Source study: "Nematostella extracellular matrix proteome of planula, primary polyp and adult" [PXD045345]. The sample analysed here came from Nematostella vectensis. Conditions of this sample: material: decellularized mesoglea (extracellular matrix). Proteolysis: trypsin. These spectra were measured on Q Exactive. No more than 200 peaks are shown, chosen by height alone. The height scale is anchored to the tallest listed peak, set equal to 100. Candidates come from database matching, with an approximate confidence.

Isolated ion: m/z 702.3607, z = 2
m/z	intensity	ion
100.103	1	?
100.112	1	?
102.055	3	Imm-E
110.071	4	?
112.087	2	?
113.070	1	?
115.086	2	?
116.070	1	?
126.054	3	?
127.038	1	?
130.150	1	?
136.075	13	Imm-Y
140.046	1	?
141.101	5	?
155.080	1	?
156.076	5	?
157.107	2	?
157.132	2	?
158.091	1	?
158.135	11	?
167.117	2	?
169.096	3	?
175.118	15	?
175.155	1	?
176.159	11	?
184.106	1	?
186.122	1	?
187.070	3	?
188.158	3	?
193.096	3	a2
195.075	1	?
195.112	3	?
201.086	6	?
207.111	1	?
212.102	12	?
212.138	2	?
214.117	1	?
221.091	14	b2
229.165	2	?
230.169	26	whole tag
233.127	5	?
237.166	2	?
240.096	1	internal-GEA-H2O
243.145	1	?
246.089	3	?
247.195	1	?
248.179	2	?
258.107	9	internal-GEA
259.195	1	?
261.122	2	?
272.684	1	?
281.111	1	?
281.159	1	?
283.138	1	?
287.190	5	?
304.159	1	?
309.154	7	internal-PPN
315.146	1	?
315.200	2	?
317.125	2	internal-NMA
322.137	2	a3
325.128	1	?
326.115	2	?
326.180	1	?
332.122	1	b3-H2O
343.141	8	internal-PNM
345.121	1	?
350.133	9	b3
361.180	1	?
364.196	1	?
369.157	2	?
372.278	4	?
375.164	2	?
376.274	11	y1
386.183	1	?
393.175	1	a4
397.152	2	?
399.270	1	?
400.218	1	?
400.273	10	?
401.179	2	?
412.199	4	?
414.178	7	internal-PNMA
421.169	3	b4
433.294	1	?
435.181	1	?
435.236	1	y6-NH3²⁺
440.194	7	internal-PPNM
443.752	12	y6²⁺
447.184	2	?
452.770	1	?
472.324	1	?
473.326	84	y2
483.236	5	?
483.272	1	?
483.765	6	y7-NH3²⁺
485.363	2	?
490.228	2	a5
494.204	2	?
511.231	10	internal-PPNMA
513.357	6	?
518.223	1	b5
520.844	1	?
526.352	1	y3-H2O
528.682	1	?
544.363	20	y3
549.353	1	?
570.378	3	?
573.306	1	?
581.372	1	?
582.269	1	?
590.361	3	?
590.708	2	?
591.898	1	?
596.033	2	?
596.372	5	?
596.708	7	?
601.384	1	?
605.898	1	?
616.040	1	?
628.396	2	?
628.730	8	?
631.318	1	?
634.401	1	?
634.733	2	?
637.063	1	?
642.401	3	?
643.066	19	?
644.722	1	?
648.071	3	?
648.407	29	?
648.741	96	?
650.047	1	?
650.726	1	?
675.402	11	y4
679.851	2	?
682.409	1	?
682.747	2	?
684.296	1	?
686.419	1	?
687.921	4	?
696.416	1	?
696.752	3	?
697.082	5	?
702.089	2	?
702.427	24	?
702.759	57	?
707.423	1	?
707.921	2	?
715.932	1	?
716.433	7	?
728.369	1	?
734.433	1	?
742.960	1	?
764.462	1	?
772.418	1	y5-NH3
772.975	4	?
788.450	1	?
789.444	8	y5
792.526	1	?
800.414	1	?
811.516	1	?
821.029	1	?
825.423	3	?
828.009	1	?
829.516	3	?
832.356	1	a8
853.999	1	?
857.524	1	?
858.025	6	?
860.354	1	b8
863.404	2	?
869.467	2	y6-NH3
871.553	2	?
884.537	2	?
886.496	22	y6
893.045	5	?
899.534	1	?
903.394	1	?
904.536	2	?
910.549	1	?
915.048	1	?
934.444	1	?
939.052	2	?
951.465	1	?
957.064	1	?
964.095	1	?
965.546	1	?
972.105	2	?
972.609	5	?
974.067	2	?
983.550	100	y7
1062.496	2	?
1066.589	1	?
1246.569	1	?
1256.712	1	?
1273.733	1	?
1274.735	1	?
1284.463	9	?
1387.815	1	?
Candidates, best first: {"YGEAPPNMAPK(+229.16)": 0.99}
Modifications: a TMT 6/10/11-plex tag on K11
Calculated mass: 1402.7118 Da
Error: -3.5 ppm
Bond coverage: 9 of 10
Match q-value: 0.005
Neutral mass: 1402.707 Da